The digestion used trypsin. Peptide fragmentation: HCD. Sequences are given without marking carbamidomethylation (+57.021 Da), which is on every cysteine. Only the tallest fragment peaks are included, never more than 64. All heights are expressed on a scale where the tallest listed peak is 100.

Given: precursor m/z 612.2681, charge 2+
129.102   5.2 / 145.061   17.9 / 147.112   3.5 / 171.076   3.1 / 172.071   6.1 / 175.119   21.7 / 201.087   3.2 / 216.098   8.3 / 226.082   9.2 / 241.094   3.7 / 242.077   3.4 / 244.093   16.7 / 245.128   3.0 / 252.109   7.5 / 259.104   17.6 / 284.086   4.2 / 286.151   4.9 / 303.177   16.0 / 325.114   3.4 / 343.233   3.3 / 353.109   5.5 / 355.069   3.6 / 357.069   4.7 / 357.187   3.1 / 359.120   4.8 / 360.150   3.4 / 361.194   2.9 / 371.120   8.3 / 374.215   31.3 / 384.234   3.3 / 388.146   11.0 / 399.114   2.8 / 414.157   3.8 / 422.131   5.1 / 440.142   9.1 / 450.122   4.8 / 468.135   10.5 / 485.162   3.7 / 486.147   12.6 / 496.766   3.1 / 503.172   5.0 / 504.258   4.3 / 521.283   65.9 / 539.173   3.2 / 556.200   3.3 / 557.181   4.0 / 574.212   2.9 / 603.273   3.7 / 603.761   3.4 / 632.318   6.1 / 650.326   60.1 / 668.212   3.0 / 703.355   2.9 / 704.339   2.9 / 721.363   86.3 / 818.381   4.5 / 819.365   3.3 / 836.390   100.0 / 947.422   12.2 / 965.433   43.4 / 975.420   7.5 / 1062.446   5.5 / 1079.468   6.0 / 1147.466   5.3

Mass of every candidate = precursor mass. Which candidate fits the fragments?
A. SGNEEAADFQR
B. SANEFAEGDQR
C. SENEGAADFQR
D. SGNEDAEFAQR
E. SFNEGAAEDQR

Candidate D: SGNEDAEFAQR.

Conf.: confident
Peak labels: b2+ = 145.061, int(GN) = 172.071, y1+ = 175.119, int(AE) = 201.087, int(NE-CO) = 216.098, int(NE-H2O) = 226.082, b3-H2O+ = 241.094, b3-NH3+ = 242.077, int(NE) = 244.093, b3+ = 259.104, y2-NH3+ = 286.151, y2+ = 303.177, y3-NH3+ = 357.187, int(NED) = 359.120, a4+ = 360.150, b4-NH3+ = 371.120, y3+ = 374.215, b4+ = 388.146, b5-H2O+ = 485.162, b5-NH3+ = 486.147, b5+ = 503.172, y4-NH3+ = 504.258, y4+ = 521.283, b6-H2O+ = 556.200, b6-NH3+ = 557.181, b6+ = 574.212, precursor-NH3++ = 603.761, y5-H2O+ = 632.318, y5+ = 650.326, y6-H2O+ = 703.355, y6-NH3+ = 704.339, y6+ = 721.363, y7-H2O+ = 818.381, y7-NH3+ = 819.365, y7+ = 836.390, y8-H2O+ = 947.422, y8+ = 965.433, y9-NH3+ = 1062.446, y9+ = 1079.468